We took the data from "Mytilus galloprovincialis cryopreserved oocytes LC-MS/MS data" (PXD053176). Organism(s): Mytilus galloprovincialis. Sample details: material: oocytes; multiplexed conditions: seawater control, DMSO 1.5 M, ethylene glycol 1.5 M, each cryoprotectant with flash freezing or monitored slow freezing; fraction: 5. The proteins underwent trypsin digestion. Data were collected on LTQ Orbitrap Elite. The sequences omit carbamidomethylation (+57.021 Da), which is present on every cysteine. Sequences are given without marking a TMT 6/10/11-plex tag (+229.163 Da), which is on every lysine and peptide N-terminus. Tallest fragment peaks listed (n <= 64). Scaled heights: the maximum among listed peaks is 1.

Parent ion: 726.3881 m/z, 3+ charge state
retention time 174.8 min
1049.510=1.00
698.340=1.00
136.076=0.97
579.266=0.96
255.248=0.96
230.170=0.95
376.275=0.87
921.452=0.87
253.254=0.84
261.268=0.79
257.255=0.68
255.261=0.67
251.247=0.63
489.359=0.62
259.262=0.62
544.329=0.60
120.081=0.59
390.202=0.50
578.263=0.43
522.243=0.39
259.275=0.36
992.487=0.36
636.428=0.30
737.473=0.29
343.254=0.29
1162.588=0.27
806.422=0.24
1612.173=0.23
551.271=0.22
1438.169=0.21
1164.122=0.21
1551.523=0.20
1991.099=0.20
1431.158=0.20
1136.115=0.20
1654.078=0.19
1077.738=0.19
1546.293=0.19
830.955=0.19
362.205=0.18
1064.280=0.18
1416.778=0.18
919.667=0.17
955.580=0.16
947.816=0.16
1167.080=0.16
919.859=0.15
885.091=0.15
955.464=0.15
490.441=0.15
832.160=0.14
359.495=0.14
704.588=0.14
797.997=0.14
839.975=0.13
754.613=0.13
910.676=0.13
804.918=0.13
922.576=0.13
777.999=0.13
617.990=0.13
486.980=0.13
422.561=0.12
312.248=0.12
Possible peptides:
* ISNFDDAGLYDTFLK | 99%
PTMs: only the fixed ones
Molecular formula: C95[13C]8H155N19[15N]2O30
Error: -1.5 ppm
Share of listed intensity explained: 36%
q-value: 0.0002
Observed mass: 2176.142 Da
Stretches of unproven order: S2-N3, F4-D5, Y10-D11
Ions assigned: b8 at 1049.510; Y immonium at 136.076; cleaved tag at 230.170; y1 at 376.275; b6 at 921.452; y2 at 489.359; b3 at 544.329; F immonium at 120.081; b7 at 992.487; y3 at 636.428; y4 at 737.473; b1 at 343.254; b9 at 1162.588; b5 at 806.422; internal-TFL at 362.205